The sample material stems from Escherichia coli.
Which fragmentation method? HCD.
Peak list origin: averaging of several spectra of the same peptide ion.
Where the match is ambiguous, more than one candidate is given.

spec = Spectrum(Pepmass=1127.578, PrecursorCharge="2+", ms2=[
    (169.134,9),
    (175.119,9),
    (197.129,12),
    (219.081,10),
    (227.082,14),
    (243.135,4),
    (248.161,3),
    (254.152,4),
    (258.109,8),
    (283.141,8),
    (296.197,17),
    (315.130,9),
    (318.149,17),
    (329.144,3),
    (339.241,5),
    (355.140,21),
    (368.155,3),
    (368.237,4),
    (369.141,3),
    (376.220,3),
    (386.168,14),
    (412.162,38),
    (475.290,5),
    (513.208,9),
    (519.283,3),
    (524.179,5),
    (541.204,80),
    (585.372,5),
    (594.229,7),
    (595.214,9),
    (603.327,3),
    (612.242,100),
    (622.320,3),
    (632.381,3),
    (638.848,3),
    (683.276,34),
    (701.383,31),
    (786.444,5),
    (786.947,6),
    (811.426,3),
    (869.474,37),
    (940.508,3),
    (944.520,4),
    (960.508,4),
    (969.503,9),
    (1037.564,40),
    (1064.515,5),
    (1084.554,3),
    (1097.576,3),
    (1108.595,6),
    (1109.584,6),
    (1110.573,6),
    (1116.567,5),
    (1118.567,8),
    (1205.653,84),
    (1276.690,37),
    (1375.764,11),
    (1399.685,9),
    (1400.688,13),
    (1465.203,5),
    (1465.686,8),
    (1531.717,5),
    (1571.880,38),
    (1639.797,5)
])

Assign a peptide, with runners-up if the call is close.
FGQGEAAPVVAPAPAPAPEVQTK plus a sodium ion in place of a proton (+21.982 Da), site not determined (prob. 99%)

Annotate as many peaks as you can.
169.134 internal-PV-CO
197.129 internal-PV
248.161 y2
296.197 internal-PVV
376.220 y3
475.290 y4
513.208 a5
524.179 b5-NH3
541.204 b5
594.229 b6-H2O
595.214 b6-NH3
603.327 y12++
612.242 b6
622.320 internal-PAPEVQ
638.848 y13++
683.276 b7
701.383 y6
786.444 y16++
786.947 y16++ isotope
869.474 y8
940.508 y9
1037.564 y10
1108.595 y11
1109.584 y11 isotope
1110.573 y11 2nd isotope
1118.567 parent-H2O++
1205.653 y12
1276.690 y13
1375.764 y14
1571.880 y16

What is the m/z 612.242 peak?
The peak at m/z 612.242 is b6: the first 6 residues (FGQGEA), charge 1+.